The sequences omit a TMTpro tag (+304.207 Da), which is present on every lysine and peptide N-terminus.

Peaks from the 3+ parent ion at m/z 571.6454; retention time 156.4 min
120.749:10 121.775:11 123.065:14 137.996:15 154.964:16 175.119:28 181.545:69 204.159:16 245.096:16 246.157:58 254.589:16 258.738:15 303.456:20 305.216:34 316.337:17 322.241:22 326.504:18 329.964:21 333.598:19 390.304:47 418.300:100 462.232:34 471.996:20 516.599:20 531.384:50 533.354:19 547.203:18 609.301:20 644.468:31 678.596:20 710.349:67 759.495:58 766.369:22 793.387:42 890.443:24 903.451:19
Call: IILDPM(+15.99)TFSEAR, probability 99%
Mods: oxidation on M6
Molecular formula: C70[13C]7H126N16[15N]2O23S
Share of listed intensity explained: 58%
Bond coverage: 9 of 11
Protein: Catenin alpha-2 (Ctnna2, Q61301)
Protein's organism: Mus musculus
Order not shown by the fragments: P5-M6, S9-E10
Assigned peaks: y1 175.119 | PM(+15.99) internal 245.096 | y2 246.157 | intact tag 305.216 | a1 390.304 | b1 418.300 | y4 462.232 | b2 531.384 | y5 609.301 | b3 644.468 | y6 710.349 | b4 759.495 | y7-64 793.387 | y8-64 890.443

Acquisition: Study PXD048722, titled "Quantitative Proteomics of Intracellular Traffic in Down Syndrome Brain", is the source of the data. The sample originates from Mus musculus. Sample details: strain: Ts65Dn x B6C3F1 offspring; material: cerebral cortex synaptic fraction; extract: Triton-insoluble synaptic fraction. Peptides were generated by digestion with trypsin. Spectrometer: Orbitrap Fusion.